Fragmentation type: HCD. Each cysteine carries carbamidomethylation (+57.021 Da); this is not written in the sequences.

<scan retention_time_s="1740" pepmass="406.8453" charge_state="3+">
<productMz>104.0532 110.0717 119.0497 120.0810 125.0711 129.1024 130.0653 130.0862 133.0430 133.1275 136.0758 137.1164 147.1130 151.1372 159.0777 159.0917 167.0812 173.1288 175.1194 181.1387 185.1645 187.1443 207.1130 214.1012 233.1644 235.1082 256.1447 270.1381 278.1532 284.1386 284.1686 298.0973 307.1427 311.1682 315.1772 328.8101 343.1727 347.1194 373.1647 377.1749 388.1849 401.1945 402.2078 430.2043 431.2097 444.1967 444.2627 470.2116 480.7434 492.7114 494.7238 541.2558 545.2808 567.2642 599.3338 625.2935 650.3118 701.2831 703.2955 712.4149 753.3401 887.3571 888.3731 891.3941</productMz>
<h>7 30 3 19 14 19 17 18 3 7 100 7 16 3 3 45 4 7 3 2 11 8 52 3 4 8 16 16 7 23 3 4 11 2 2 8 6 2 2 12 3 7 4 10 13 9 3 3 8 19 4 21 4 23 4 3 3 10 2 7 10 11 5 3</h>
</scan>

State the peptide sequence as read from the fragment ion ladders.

The 3+ precursor at m/z 406.8453 corresponds to a neutral mass of 1217.514 Da.

Reading the y ions from the C-terminus, with water plus a proton (19.018) as the start:
y1 147.1130: +128.0952 = K
y2 307.1427: +160.0297 = C(+57.02)
y3 444.1967: +137.0540 = H
y4 541.2558: +97.0591 = P
y5 701.2831: +160.0273 = C(+57.02)
y6 887.3571: +186.0740 = W
Gap between the last y ion and the whole peptide (MH+): 331.16 = a stretch that the mass alone does not identify

Reading, N- to C-terminus: <331.16>WCPHCK (unresolved stretches are given as masses).

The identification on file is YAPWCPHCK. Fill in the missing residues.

YAP weighs 331.153, for the gap of 331.16.
Its calculated mass is 1217.511 Da, and the precursor gives 1217.514.

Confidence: 99%
Fragment matches:
mz,ion
147.1130,y(1)
307.1427,y(2)
444.1967,y(3)
541.2558,y(4)
701.2831,y(5)
887.3571,y(6)
492.7114,y(7)(2+)
328.8101,y(7)(3+)
235.1082,b(2)
129.1024,y(1)-H2O
130.0862,y(1)-NH3
207.1130,a(2)
256.1447,int PW-CO
284.1386,int PW
298.0973,int HC
347.1194,int WC
110.0717,Imm-H
133.0430,Imm-C(cam)
136.0758,Imm-Y
159.0917,Imm-W